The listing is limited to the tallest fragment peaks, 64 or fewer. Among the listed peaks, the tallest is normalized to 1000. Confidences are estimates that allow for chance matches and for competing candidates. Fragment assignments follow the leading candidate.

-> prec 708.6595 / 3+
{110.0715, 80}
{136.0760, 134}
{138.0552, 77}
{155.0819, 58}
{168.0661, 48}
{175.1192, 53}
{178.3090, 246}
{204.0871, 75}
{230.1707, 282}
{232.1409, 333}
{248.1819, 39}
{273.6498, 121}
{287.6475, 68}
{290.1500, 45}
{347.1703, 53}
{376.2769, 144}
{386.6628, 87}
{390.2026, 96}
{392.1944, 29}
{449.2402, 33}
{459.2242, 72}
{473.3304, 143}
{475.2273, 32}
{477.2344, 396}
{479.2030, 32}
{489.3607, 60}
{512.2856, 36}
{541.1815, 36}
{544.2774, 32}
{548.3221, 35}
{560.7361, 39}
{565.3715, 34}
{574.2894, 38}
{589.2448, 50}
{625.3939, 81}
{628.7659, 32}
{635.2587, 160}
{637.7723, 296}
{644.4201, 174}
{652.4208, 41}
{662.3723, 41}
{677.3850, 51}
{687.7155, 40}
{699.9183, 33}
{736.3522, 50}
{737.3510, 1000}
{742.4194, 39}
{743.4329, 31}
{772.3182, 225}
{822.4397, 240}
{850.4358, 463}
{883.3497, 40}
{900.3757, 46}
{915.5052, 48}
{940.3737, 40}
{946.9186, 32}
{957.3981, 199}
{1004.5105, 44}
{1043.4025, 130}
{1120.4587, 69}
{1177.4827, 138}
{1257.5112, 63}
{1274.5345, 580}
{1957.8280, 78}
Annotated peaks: 175.1192 (y1), 232.1409 (y2), 347.1703 (y3), 475.2273 (y4), 635.2587 (y5), 772.3182 (y6), 386.6628 (y6++), 900.3757 (y7), 957.3981 (y8), 479.2030 (y8++), 1120.4587 (y9), 560.7361 (y9++), 1177.4827 (y10), 589.2448 (y10++), 1274.5345 (y11), 637.7723 (y11++), 390.2026 (b1), 477.2344 (b2), 574.2894 (b3), 737.3510 (b4), 850.4358 (b5), 1004.5105 (b7), 946.9186 (b14++), 883.3497 (y7-NH3), 940.3737 (y8-NH3), 1257.5112 (y11-NH3), 628.7659 (y11-H2O++), 459.2242 (b2-H2O), 736.3522 (b11-H2O++), 449.2402 (a2), 822.4397 (a5), 155.0819 (PG internal), 541.1815 (HC[Carbamidomethyl]QD internal), 110.0715 (H immonium), 136.0760 (Y immonium), 230.1707 (tag ion)
Shortlist:
* [TMT6plex]-C[Carbamidomethyl]SPYIPGYGQHC[Carbamidomethyl]QDGR (prob. 0.99)
Chemical formula: C87[13C]4H135N26[15N]O28S2
Theoretical neutral mass: 2122.9516 Da
Precursor error: +2.4 ppm
Share of listed intensity explained: 74%
Neutral mass: 2122.957 Da

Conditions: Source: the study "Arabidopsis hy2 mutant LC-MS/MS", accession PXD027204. The biological source of the sample is Arabidopsis thaliana. Sample details: strain: Col-4; material: seedlings; genotype: wild type; medium: half-strength Murashige and Skoog, 1% sucrose, agar; fraction: 5. The protease here was trypsin. Spectra from Orbitrap Fusion Lumos, fragmentation method HCD.